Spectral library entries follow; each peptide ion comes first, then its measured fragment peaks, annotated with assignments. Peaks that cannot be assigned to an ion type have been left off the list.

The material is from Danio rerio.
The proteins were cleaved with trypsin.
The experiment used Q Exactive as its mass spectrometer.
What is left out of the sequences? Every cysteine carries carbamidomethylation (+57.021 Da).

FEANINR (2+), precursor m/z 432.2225
84.0447 = 0.055 E-H2O immonium;
86.0967 = 0.373 L/I immonium;
102.0551 = 0.083 E immonium;
112.0869 = 0.021 R-NH3 immonium;
120.0807 = 1.000 F immonium;
158.0920 = 0.096 y1-NH3;
175.1187 = 0.190 y1;
249.1227 = 0.401 a2;
272.1348 = 0.067 y2-NH3;
277.1175 = 0.149 b2;
289.1605 = 0.055 y2;
402.2444 = 0.047 y3;
499.2609 = 0.022 y4-NH3;
516.2890 = 0.092 y4;
570.2944 = 0.029 y5-NH3;
587.3243 = 0.478 y5;
698.3503 = 0.028 y6-H2O;
716.3653 = 0.100 y6
Posterior probability: 0.99